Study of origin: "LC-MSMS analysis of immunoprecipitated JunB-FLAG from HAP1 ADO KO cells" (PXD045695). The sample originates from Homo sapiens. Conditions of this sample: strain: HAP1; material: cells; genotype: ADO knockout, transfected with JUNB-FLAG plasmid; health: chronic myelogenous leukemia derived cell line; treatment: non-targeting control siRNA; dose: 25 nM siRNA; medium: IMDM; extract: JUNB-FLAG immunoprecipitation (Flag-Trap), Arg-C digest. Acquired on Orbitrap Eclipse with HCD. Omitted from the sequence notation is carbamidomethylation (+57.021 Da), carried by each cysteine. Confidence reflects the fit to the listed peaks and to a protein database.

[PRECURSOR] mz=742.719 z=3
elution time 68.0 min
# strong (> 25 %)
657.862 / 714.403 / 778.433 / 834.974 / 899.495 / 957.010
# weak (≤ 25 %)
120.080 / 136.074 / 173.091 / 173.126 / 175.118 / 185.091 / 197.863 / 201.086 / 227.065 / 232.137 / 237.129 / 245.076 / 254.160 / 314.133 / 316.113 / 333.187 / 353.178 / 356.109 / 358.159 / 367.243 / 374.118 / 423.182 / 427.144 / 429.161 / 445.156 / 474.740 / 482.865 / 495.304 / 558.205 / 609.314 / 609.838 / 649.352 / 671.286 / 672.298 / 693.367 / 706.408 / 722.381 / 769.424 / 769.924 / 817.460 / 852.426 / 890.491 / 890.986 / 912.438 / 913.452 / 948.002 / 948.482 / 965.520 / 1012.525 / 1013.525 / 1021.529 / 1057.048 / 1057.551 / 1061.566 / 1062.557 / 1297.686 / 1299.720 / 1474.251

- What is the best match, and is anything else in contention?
  [Acetyl]-AAEDELQLPRLPELFETGR
Confidence: secure

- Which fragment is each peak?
  120.080 is F immonium, 173.091 is int. AE-CO, 175.118 is y1, 185.091 is b2, 201.086 is int. AE, 227.065 is int. ED-H2O, 232.137 is y2, 245.076 is int. ED, 254.160 is int. PR, 314.133 is b3, 316.113 is int. AED, 333.187 is y3, 353.178 is y6-NH3 2+, 356.109 is int. EDE-H2O, 358.159 is int. DEL, 367.243 is int. LPR, 374.118 is int. EDE, 429.161 is b4, 445.156 is int. AEDE, 474.740 is y8 2+, 495.304 is int. QLPR, 558.205 is b5, 649.352 is y11-NH3 2+, 657.862 is y11 2+, 671.286 is b6, 714.403 is y12 2+, 722.381 is y6, 769.424 is y13-H2O 2+, 769.924 is y13-NH3 2+, 778.433 is y13 2+, 834.974 is y14 2+, 890.491 is y15-H2O 2+, 890.986 is y15-NH3 2+, 899.495 is y15 2+, 912.438 is b8, 948.002 is y16-H2O 2+, 948.482 is y8, 957.010 is y16 2+, 1012.525 is y17-H2O 2+, 1021.529 is y17 2+, 1057.048 is y18 2+, 1057.551 is y18 2+ M+1, 1061.566 is y9, 1297.686 is y11-NH3

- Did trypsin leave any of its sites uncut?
  The chain stayed uncut after R10, which makes 1.

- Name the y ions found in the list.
  y1, y2, y3, y6, y8, y9, y11, y12, y13, y14, y15, y16, y17 and y18.

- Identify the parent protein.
  Immunoglobulin-binding protein 1 (IGBP1, P78318), residues 2 to 20.

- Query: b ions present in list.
  b2, b3, b4, b5, b6 and b8.